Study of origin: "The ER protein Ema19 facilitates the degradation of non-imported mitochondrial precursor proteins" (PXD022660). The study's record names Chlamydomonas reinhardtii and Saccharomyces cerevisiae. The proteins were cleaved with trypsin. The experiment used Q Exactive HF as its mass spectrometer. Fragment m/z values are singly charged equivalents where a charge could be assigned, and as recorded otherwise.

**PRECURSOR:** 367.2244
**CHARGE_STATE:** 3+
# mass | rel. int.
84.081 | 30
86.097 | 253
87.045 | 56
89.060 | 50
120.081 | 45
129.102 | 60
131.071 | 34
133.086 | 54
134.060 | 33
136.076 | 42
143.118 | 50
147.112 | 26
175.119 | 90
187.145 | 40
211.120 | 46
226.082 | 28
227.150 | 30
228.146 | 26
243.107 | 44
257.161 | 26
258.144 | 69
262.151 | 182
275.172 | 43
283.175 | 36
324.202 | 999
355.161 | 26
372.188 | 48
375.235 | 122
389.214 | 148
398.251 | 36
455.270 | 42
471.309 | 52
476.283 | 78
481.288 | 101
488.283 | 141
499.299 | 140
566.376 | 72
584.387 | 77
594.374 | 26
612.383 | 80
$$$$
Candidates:
1. ARLGTLVNQK: 99%
PTMs: none
Formula: C47H86N16O14
Calculated monoisotopic mass: 1098.6509 Da
Precursor mass error: +0.4 ppm
Matched intensity: 68%
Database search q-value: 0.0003
Order taken from the database: A1-R2, L3-G4
Peak labels:
147.112 → y1 +K
275.172 → y2 +Q
389.214 → y3 +N
488.283 → y4 +V
228.146 → b2 +AR
398.251 → b4 +LG
499.299 → b5 +T
612.383 → b6 +L
129.102 → y1-H2O
257.161 → y2-H2O
258.144 → y2-NH3
372.188 → y3-NH3
211.120 → b2-NH3
324.202 → b3-NH3
481.288 → b5-H2O
594.374 → b6-H2O
584.387 → a6
243.107 → int NQ
84.081 → K-NH3 immonium
86.097 → L/I immonium